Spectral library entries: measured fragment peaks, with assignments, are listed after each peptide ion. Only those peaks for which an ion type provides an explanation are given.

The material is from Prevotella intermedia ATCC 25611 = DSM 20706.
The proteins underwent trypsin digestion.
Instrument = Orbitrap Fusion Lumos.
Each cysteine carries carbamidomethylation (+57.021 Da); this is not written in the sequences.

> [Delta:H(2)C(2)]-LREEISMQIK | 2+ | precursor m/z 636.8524
[
101.071 / 19 = imm Q;
104.053 / 16 = imm M;
129.102 / 42 = y1-H2O+;
130.086 / 26 = y1-NH3+;
147.113 / 60 = y1+;
242.186 / 5 = y2-H2O+;
260.106 / 5 = int(MQ);
260.197 / 34 = y2+;
368.704 / 5 = b6-H2O++;
370.245 / 5 = y3-H2O+;
371.229 / 10 = y3-NH3+;
377.708 / 8 = b6++;
434.224 / 8 = b7-H2O++;
507.259 / 4 = b8++;
554.293 / 10 = b4+;
567.304 / 6 = y9++;
606.330 / 8 = y5+;
627.845 / 7 = parent-H2O++;
628.342 / 18 = parent-NH3++;
667.378 / 13 = b5+;
719.417 / 5 = y6+;
736.400 / 19 = b6-H2O+;
754.410 / 35 = b6+;
857.453 / 14 = a7+;
885.451 / 52 = b7+;
977.496 / 10 = y8+;
985.513 / 23 = a8+;
1013.509 / 100 = b8+;
1098.596 / 32 = a9+;
1126.593 / 24 = b9+
]
Conf.: highly likely, 85%

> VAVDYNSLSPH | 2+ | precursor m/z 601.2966
[
86.096 / 25 = imm L/I;
110.071 / 4 = imm H;
136.076 / 14 = imm Y;
143.118 / 61 = a2+;
156.077 / 38 = y1+;
171.113 / 98 = b2+;
187.108 / 7 = int(VD-CO);
215.103 / 11 = int(VD);
235.119 / 23 = y2-H2O+;
251.103 / 5 = int(DY-CO);
253.130 / 100 = y2+;
270.182 / 7 = b3+;
278.114 / 4 = int(YN);
279.098 / 3 = int(DY);
286.140 / 12 = int(AVD);
322.151 / 6 = y3-H2O+;
340.162 / 38 = y3+;
378.167 / 5 = int(VDY);
385.209 / 10 = b4+;
393.141 / 4 = int(DYN);
449.204 / 5 = int(AVDY);
453.246 / 8 = y4+;
480.173 / 4 = int(DYNS);
540.279 / 21 = y5+;
637.297 / 4 = y6-NH3+;
654.321 / 28 = y6+;
800.365 / 4 = y7-NH3+;
817.385 / 34 = y7+;
914.400 / 5 = y8-H2O+;
915.391 / 7 = y8-NH3+;
932.412 / 59 = y8+;
1013.471 / 4 = y9-H2O+;
1014.454 / 3 = y9-NH3+;
1031.480 / 35 = y9+;
1102.516 / 15 = y10+
]
Conf.: almost certain, 99%